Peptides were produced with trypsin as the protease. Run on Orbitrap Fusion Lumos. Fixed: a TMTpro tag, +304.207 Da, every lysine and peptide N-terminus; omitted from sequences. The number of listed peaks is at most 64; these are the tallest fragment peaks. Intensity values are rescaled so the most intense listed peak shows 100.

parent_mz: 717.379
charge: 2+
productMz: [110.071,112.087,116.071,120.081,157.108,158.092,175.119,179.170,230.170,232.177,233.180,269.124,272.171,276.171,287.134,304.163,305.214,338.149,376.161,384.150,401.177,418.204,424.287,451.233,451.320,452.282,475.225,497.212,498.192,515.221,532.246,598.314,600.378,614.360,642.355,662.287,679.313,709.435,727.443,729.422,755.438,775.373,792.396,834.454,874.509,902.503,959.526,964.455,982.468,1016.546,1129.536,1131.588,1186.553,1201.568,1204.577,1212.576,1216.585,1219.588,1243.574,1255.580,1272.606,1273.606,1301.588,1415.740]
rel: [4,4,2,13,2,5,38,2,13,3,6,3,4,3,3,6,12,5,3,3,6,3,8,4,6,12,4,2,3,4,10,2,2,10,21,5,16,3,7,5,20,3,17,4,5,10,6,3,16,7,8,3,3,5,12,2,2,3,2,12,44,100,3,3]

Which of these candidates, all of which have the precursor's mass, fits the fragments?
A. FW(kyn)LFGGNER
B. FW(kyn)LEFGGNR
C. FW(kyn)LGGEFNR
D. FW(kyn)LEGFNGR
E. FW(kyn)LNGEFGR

A fits best. A count of matched b and y ions gives 14 for A, 7 for B, 7 for C, 7 for D and 7 for E.

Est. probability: 0.90
Matched peaks:
y1 175.119
y2 304.163
y3 418.204
y4 475.225
y5 532.246
y6 679.313
y7 792.396
y8 982.468
b1 452.282
b2 642.355
b3 755.438
b4 902.503
b5 959.526
b6 1016.546
y1-H2O 157.108
y1-NH3 158.092
y2-NH3 287.134
y3-NH3 401.177
y5-NH3 515.221
y6-NH3 662.287
y7-NH3 775.373
y8-H2O 964.455
a1 424.287
a2 614.360
a3 727.443
a4 874.509
internal FGGN 376.161
internal W(kyn)LF 451.233
immonium R-NH3 112.087
immonium F 120.081
cleaved tag 305.214